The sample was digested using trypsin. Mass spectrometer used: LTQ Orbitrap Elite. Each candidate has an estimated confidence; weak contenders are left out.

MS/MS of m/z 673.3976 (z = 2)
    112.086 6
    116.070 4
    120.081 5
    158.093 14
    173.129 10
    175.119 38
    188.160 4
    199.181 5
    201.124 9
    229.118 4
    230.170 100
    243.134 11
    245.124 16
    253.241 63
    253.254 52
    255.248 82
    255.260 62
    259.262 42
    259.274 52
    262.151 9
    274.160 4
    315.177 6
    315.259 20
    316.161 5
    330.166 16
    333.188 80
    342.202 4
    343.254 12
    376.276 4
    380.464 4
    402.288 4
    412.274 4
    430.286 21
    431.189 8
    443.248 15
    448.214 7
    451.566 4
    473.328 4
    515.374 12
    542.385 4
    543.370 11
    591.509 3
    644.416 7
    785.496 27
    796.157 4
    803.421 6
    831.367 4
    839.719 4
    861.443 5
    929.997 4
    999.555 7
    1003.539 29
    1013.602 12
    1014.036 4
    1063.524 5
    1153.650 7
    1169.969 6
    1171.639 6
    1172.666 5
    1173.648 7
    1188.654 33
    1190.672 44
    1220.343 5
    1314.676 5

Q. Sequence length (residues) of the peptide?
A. The peptide is 10 residues long.

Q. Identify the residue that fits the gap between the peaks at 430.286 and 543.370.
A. Observed 113.084, residue mass 113.084, matched to leucine or isoleucine (L/I).

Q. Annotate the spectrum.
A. 175.119 is y1, 262.151 is y2, 333.188 is y3, 448.214 is y4, 803.421 is y7, 1003.539 is y9, 343.254 is b1, 430.286 is b2, 543.370 is b3, 785.496 is b5, 1013.602 is b7, 158.093 is y1-NH3, 245.124 is y2-NH3, 315.177 is y3-H2O, 316.161 is y3-NH3, 431.189 is y4-NH3, 412.274 is b2-H2O, 315.259 is a1, 402.288 is a2, 515.374 is a3, 330.166 is internal SLE, 342.202 is internal IID, 443.248 is internal SLEI, 112.086 is imm. R-NH3, 230.170 is whole tag

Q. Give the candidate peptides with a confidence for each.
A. [TMT6plex]-LSLEIIDASR - 99%

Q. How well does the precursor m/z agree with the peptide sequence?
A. Taking 673.3981 as the calculated m/z, the error equals -0.7 ppm.

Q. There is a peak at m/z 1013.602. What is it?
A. The peak at m/z 1013.602 belongs to b7, i.e. the first 7 residues (LSLEIID), charge 1+.

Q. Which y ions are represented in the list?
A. y1, y2, y3, y4, y7 and y9.